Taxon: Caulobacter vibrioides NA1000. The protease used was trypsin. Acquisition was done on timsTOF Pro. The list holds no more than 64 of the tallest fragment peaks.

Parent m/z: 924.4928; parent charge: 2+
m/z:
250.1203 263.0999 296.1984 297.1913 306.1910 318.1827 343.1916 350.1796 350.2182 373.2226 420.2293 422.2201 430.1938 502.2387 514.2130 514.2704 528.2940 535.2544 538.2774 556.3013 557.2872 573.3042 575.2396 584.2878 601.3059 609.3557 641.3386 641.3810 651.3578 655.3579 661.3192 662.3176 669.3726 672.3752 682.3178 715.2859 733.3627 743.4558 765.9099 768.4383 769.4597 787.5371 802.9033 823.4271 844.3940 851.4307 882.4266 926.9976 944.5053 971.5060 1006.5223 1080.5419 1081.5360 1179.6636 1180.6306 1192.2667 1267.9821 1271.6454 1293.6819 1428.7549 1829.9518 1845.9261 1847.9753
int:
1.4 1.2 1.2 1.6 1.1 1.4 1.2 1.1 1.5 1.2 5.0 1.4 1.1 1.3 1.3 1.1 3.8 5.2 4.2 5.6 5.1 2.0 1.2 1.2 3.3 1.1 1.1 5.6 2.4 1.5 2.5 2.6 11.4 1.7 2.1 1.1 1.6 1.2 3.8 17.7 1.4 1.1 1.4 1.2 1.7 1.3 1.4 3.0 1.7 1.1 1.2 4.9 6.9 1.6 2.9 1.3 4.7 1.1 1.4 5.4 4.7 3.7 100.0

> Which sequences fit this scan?
GFITHLVPTSIFDAMAK 0.99

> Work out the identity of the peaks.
{"318.1827": "b3", "350.2182": "internal-HLV", "420.2293": "y4", "535.2544": "y5", "538.2774": "b5-18", "641.3810": "a6", "651.3578": "b6-18", "661.3192": "internal-PTSIFD", "669.3726": "b6", "682.3178": "y6", "765.9099": "y14^2", "768.4383": "b7", "851.4307": "b16^2", "882.4266": "y8", "1080.5419": "y10", "1428.7549": "b13", "1847.9753": "p"}

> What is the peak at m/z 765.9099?
The peak at m/z 765.9099 comes from y14^2, that is, the last 14 residues (THLVPTSIFDAMAK), charge 2+.

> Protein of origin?
C4-dicarboxylate transport protein (CCNA_00264, A0A0H3C369), residues 132 to 148.

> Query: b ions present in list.
b3, b6, b7, b13 and b16.